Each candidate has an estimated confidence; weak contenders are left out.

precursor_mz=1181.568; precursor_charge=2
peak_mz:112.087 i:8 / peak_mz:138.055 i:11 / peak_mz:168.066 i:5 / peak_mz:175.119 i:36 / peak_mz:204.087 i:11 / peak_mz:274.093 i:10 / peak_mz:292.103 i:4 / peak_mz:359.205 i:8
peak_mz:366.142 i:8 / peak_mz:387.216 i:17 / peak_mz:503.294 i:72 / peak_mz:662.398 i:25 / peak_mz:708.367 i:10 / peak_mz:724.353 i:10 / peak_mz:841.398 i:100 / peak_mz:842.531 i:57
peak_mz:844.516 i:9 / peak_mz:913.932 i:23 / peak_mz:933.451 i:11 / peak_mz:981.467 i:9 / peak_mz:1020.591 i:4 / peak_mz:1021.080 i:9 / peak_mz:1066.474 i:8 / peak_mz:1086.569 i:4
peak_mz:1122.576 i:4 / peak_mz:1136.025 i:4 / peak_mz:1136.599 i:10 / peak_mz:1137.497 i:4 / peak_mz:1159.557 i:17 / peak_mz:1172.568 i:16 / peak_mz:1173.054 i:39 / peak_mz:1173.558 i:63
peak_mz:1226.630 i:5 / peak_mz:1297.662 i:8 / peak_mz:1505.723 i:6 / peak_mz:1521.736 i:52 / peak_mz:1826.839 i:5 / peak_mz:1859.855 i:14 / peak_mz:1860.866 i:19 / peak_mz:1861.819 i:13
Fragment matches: y1+ = 175.119, y4+ = 503.294, y10+ = 1137.497, y14+ = 1521.736, b3+ = 387.216, b7+ = 841.398, b17+ = 1859.855, y13-NH3++ = 724.353, y17-H2O+ = 1860.866, y17-NH3+ = 1861.819, b6-H2O+ = 708.367, b9-H2O+ = 981.467, p-H2O++ = 1172.568, p-NH3++ = 1173.054, immonium R-NH3 = 112.087, p-NH3++ M+1 = 1173.558
Proposed sequence: MVRPNQDGTLIASC(+57.02)SNDQTVR
P(correct): 0.90
Mods: carbamidomethylation on C14; Molecular formula: C94H160N32O35S2; Calculated monoisotopic mass: 2361.1165 Da; Bond coverage: 5 of 20; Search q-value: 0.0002; From protein: Platelet-activating factor acetylhydrolase IB subunit beta (Pafah1b1, P63005); Position in protein: 239-259; Measured neutral mass: 2361.121 Da

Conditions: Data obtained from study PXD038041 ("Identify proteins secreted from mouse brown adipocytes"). The biological material was derived from Mus musculus. Conditions of this sample: strain: immortalized brown preadipocytes; material: conditioned medium of differentiated brown adipocytes; medium: serum-free medium, 24 h; extract: 3-kDa concentrated secreted proteins, in-gel tryptic digest. Enzymatic digestion was performed using trypsin. Mass spectrometer: Q Exactive.